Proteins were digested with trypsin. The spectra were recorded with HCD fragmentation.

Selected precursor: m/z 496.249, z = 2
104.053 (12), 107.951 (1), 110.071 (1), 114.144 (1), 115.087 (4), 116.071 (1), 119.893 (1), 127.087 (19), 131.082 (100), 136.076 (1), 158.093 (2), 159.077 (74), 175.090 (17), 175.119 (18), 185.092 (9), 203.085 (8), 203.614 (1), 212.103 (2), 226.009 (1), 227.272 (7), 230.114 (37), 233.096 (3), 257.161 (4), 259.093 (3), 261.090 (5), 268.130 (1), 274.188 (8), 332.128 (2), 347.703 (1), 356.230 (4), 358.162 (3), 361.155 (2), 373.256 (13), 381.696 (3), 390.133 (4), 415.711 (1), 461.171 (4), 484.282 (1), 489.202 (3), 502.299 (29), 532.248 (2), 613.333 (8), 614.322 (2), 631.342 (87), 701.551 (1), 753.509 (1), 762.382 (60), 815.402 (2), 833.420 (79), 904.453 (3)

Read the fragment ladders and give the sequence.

The precursor at m/z 496.249 with charge 2+ has a neutral mass of 990.483 Da.

y ladder, starting at 19.018 for water plus a proton, read from the C-terminus:
y1 175.119: +156.101 = R
y2 274.188: +99.069 = V
y3 373.256: +99.068 = V
y4 502.299: +129.043 = E
y5 631.342: +129.043 = E
y6 762.382: +131.040 = M
y7 833.420: +71.038 = A
y8 904.453: +71.033 = A
Delta (MH+ - last y): 87.04 = S

b fragments, read from the N-terminus, starting with one proton (1.007):
b2 159.077: +158.070 = a gap that could be A + S, or G + T
b3 230.114: +71.037 = A
b4 361.155: +131.041 = M

Record: peptide SAAMEEVVR, matched; mass 990.480 Da, calculated.

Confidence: 99%
Interpreted peaks: 104.053 [imm M], 131.082 [a2], 158.093 [y1-NH3], 159.077 [b2], 175.090 [internal AM-CO], 175.119 [y1], 203.085 [internal AM], 212.103 [b3-H2O], 230.114 [b3], 233.096 [internal ME-CO], 257.161 [y2-NH3], 259.093 [internal EE], 261.090 [internal ME], 274.188 [y2], 332.128 [internal AME], 356.230 [y3-NH3], 358.162 [internal EEV], 361.155 [b4], 373.256 [y3], 381.696 [y6 2+], 390.133 [internal MEE], 461.171 [internal AMEE], 489.202 [internal MEEV], 502.299 [y4], 613.333 [y5-H2O], 631.342 [y5], 762.382 [y6], 815.402 [y7-H2O], 833.420 [y7], 904.453 [y8]